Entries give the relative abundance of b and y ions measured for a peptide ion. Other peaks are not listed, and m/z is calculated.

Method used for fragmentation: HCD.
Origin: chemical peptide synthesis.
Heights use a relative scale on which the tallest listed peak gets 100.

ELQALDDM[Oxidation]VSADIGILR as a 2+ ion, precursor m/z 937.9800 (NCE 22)
175.1190 16.2 <y1>
243.1339 4.1 <b2>
288.2030 40.6 <y2>
371.1925 31.8 <b3>
401.2871 9.9 <y3>
442.2296 43.7 <b4>
458.3085 75.3 <y4>
555.3137 42.4 <b5>
571.3926 24.0 <y5>
660.8268 0.8 <y12^2>
670.3406 14.2 <b6>
686.4196 32.9 <y6>
717.3689 6.8 <y13^2>
752.8875 14.2 <y14^2>
757.4567 28.6 <y7>
785.3676 8.2 <b7>
816.9167 60.6 <y15^2>
844.4887 100.0 <y8>
873.4587 4.5 <y16^2>
932.4030 14.3 <b8>
943.5571 30.7 <y9>
1031.4714 31.7 <b9>
1090.5925 17.7 <y10>
1118.5034 7.2 <b10>
1189.5405 6.3 <b11>
1205.6195 33.1 <y11>
1304.5675 10.1 <b12>
1320.6464 97.8 <y12>
1417.6515 17.9 <b13>
1433.7305 34.6 <y13>
1474.6730 2.9 <b14>
1504.7676 33.3 <y14>
1587.7571 8.8 <b15>
1632.8262 1.3 <y15>
1700.8412 4.6 <b16>

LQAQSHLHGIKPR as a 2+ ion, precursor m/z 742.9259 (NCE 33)
175.1190 12.7 <y1>
242.1499 52.0 <b2>
272.1717 48.9 <y2>
313.1870 22.3 <b3>
354.2192 2.4 <y6^2>
400.2667 39.1 <y3>
441.2456 2.3 <b4>
479.2907 8.8 <y8^2>
513.3508 7.6 <y4>
522.8067 15.2 <y9^2>
528.2776 5.1 <b5>
570.3722 66.9 <y5>
586.8360 17.7 <y10^2>
622.3546 76.6 <y11^2>
665.3365 19.3 <b6>
686.3839 22.1 <y12^2>
707.4311 100.0 <y6>
778.4206 30.4 <b7>
820.5152 49.0 <y7>
915.4796 15.1 <b8>
957.5741 36.5 <y8>
972.5010 11.0 <b9>
1044.6061 48.7 <y9>
1085.5851 15.2 <b10>
1172.6647 22.0 <y10>
1213.6801 10.9 <b11>
1243.7018 44.6 <y11>

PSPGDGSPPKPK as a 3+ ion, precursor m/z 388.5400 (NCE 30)
147.1128 13.0 <y1>
185.0921 38.8 <b2>
244.1656 77.4 <y2>
283.6867 42.7 <y5^2>
339.1663 5.9 <b4>
372.2605 10.8 <y3>
454.1932 7.3 <b5>
469.3133 61.1 <y4>
490.2640 36.3 <y10^2>
511.2147 24.3 <b6>
533.7800 11.9 <y11^2>
566.3661 100.0 <y5>
598.2467 15.5 <b7>
710.4196 9.5 <y7>
882.4680 16.0 <y9>

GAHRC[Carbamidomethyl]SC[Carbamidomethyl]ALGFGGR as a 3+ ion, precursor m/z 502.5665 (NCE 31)
129.0659 3.1 <b2>
175.1190 4.6 <y1>
218.6188 2.1 <y4^2>
232.1404 1.3 <y2>
266.1248 2.5 <b3>
289.1619 10.9 <y3>
291.6319 1.4 <b5^2>
303.6715 2.5 <y6^2>
335.1479 5.4 <b6^2>
415.1632 30.2 <b7^2>
419.2054 1.0 <y8^2>
422.2259 1.2 <b4>
436.2303 17.7 <y4>
450.6818 52.6 <b8^2>
493.2518 100.0 <y5>
507.2238 15.4 <b9^2>
535.7346 7.7 <b10^2>
606.3358 31.8 <y6>
609.2687 1.2 <b11^2>
620.7874 14.5 <y11^2>
677.3729 14.5 <y7>
689.3168 13.5 <y12^2>
829.3192 2.8 <b7>
837.4036 3.7 <y8>
900.3563 11.6 <b8>
924.4356 1.3 <y9>
1013.4404 1.1 <b9>
1070.4618 1.2 <b10>

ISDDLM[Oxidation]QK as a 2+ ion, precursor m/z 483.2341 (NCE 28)
147.1128 1.5 <y1>
201.1234 21.9 <b2>
275.1714 2.9 <y2>
316.1503 1.4 <b3>
383.1760 0.4 <y6^2>
422.2068 6.5 <y3>
426.6920 2.6 <y7^2>
431.1772 3.3 <b4>
535.2908 8.6 <y4>
544.2613 0.2 <b5>
650.3178 11.8 <y5>
691.2967 0.3 <b6>
765.3447 50.3 <y6>
852.3768 100.0 <y7>